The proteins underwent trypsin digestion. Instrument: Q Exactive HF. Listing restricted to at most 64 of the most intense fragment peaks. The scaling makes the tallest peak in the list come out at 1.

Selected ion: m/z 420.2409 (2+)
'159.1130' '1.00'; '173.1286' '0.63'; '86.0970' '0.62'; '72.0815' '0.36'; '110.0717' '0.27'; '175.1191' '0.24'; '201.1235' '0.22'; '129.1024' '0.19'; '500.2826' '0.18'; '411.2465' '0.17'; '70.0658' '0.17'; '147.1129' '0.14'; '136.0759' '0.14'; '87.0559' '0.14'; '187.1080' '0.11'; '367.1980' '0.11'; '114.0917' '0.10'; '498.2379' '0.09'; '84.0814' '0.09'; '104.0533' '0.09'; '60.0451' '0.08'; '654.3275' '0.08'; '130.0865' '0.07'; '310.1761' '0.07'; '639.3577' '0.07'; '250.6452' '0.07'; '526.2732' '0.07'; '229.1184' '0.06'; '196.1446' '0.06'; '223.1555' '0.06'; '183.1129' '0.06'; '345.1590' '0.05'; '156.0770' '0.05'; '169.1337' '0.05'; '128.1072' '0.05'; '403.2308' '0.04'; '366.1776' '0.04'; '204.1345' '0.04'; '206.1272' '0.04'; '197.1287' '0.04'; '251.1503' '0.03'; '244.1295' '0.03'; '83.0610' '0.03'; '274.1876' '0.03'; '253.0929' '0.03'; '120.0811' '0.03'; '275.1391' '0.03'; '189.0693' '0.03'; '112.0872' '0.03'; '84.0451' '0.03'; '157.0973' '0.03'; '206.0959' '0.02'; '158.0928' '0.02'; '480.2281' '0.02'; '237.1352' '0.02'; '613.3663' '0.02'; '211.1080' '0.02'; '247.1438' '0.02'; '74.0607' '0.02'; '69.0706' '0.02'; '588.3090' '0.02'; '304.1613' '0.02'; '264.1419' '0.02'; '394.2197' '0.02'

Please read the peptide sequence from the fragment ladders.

Charge 2+ and m/z 420.2409 put the neutral mass of the precursor at 838.467 Da.

With water plus a proton (19.018) as the starting point, the y ladder from the C-terminus reads:
y1 175.1191: +156.1013 = R
y2 274.1876: +99.0685 = V
y3 411.2465: +137.0589 = H
y4 526.2732: +115.0267 = D
y5 639.3577: +113.0845 = L/I
Step from the final y ion to the whole peptide (MH+): 200.12 = tentatively L/I + S, or T + V, order unknown

So far the sequence reads [200.12 Da]LDHVR, with masses in place of the unread parts. Any L could be I.

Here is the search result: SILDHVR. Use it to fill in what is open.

The gap of 200.12 is SI, calculated 200.116.
The peptide's calculated mass is 838.466 Da.

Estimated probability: 98%
Interpreted peaks:
  173.1286 a2
  86.0970 immonium L/I
  72.0815 immonium V
  110.0717 immonium H
  175.1191 y1
  201.1235 b2
  411.2465 y3
  60.0451 a1
  639.3577 y5
  526.2732 y4
  229.1184 int(LD)
  183.1129 b2-H2O
  366.1776 int(LDH)
  274.1876 y2
  253.0929 int(DH)
  112.0872 immonium R-NH3
  158.0928 y1-NH3
  237.1352 int(HV)
  394.2197 y3-NH3